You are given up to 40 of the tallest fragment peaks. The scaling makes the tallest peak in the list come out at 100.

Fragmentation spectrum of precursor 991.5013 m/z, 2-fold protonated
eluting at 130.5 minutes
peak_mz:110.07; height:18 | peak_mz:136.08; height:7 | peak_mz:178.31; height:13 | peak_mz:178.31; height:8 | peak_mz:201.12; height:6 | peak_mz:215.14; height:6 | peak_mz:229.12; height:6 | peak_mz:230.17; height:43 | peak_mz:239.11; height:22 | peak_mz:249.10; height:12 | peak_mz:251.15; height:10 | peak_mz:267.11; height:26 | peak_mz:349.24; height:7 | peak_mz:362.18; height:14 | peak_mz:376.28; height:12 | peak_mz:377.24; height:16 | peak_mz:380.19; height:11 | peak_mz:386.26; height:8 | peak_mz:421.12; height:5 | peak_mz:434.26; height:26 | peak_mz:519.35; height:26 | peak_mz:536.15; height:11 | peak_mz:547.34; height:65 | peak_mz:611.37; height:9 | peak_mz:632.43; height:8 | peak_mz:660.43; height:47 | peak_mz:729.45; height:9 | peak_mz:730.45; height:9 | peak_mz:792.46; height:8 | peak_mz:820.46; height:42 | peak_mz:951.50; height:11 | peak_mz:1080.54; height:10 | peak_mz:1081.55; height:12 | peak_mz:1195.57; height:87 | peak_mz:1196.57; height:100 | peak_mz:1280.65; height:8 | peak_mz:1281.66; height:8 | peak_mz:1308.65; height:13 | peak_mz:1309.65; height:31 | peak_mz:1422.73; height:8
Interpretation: [+229.1629]-FGIIC[+57.0215]MEDLIHEIY - confident, 99%
Mods: a TMT 6/10/11-plex tag on the N-terminus and carbamidomethylation on C5
Chemical formula: C88[13C]4H141N18[15N]O25S2
Precursor mass error: -0.6 ppm
Share of listed intensity explained: 86%
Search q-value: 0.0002
Source protein: Large ribosomal subunit protein uL30 (Rpl7, P14148)
Protein positions: 204-217
Protein's organism: Mus musculus
Labelled peaks:
377.24,b1
434.26,b2
547.34,b3
660.43,b4
820.46,b5
951.50,b6
1080.54,b7
1195.57,b8
1308.65,b9
349.24,a1
519.35,a3
632.43,a4
792.46,a5
1280.65,a9
201.12,int DL-CO
229.12,int DL
239.11,int HE-CO
249.10,int HE-H2O
251.15,int IH
267.11,int HE
362.18,int IHE-H2O
380.19,int IHE
421.12,int C[+57.0215]ME
536.15,int C[+57.0215]MED
110.07,imm(H)
136.08,imm(Y)
230.17,tag ion
1081.55,b7+i
1196.57,b8+i
1281.66,a9+i

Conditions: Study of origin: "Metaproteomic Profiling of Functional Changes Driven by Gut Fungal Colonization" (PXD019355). The analysed material came from Mus musculus. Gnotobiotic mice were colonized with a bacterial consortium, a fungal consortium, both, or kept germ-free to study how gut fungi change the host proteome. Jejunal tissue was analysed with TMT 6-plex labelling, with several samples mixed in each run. Recorded for this sample: material: jejunal tissue. The digesting enzyme was trypsin. The fragmentation method was HCD, and the measurements were made on Orbitrap Fusion Lumos.